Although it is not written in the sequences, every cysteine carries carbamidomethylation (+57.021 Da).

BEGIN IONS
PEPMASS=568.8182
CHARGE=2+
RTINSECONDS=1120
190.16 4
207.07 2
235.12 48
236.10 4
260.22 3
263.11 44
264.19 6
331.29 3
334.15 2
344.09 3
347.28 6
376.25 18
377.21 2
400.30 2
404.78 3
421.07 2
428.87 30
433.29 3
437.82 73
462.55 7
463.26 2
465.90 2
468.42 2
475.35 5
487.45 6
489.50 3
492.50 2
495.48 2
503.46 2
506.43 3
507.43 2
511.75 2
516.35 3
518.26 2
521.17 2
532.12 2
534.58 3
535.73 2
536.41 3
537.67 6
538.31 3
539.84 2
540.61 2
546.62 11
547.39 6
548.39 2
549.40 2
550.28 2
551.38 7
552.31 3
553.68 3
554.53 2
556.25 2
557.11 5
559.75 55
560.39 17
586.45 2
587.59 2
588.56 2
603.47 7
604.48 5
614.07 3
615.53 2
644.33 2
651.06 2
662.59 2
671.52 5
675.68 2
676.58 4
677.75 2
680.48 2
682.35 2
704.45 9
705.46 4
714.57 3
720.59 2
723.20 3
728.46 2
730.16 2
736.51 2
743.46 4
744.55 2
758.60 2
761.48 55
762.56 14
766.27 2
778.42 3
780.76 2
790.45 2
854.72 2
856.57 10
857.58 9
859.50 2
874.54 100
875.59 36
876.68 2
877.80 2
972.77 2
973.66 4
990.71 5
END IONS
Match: YVLGTQQSLK
P(correct): 0.99
Could also be: none found
Chemical formula: C51H85N13O16
Calculated mass: 1135.6237 Da
Intensity explained: 70%
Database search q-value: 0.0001
Protein: Large ribosomal subunit protein eL30 (RPL30, P49153)
Position in protein: 25-34
Species: Trypanosoma brucei
Observed mass: 1135.622 Da
Interpreted peaks: a2 (235.12), y2 (260.22), b2 (263.11), y3 (347.28), b3 (376.25), b3 iso1 (377.21), y8-H2O²⁺ (428.87), b4 (433.29), y8²⁺ (437.82), y4 (475.35), b5-H2O (516.35), prec-H2O²⁺ (559.75), y5 (603.47), y6 (704.45), y6 iso1 (705.46), y7-H2O (743.46), y7-H2O iso1 (744.55), y7 (761.48), y7 iso1 (762.56), b7 (790.45), y8-H2O (856.57), b8-H2O (859.50), y8 (874.54), y8 iso1 (875.59), b9 (990.71)

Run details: The sample material stems from Trypanosoma brucei brucei TREU927. Recorded for this sample: strain: TREU927; material: affinity-purified mitoribosomal small subunit assembly intermediate. Digestion was done with trypsin. The instrument used was LTQ Orbitrap Elite. The fragment scans are low resolution (about ±0.5 m/z).